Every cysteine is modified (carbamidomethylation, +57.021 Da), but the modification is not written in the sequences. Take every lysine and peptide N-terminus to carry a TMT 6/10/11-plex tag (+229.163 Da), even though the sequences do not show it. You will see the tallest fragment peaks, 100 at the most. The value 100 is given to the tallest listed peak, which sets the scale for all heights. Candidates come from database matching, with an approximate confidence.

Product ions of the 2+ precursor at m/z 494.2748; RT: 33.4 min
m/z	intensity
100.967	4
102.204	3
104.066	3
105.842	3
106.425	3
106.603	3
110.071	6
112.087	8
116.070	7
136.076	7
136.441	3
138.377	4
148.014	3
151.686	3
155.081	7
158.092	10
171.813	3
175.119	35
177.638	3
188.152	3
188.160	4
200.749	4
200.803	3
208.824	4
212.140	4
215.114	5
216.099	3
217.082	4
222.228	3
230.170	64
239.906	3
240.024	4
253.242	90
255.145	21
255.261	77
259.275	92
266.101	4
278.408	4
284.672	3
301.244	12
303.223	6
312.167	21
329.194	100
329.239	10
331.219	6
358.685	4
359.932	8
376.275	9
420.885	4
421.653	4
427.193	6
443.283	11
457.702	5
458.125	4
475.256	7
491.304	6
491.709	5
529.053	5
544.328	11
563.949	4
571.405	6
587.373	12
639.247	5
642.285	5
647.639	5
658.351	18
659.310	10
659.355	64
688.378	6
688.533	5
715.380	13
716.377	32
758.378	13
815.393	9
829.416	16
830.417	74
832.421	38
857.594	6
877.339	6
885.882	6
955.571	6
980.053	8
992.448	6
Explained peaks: 175.12 y1 +R | 329.19 y3 +GP | 659.31 y6 +NTD | 329.24 b1 +V | 443.28 b2 +N | 544.33 b3 +T | 659.36 b4 +D | 716.38 b5 +G | 158.09 y1-NH3 | 255.15 y2-NH3 | 312.17 y3-NH3 | 427.19 y4-NH3 | 642.29 y6-NH3 | 301.24 a1 | 688.38 a5 | 112.09 imm R-NH3 | 230.17 whole tag
Putative peptide: VNTDGPR
Posterior probability: 95%
Elemental formula: C38[13C]4H71N12[15N]O14
Monoisotopic mass: 986.5348 Da
Precursor mass error: +0.3 ppm
Intensity explained: 38%
Protein: Synaptosomal-associated protein (MGAL_10B074898, A0A8B6G963)
Location: 126-132
Species: Mytilus galloprovincialis

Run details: Source organism: Mytilus galloprovincialis. Conditions of this sample: run type: fraction series; material: gills; mixed conditions: control, solvent control (acetone) and TDCPP 10 µg/L at 7 and 28 days; extract: high pH reversed-phase peptide fraction; fraction: fraction 2. Cleaved with trypsin. The mass spectrometer used for acquisition was LTQ Orbitrap Elite.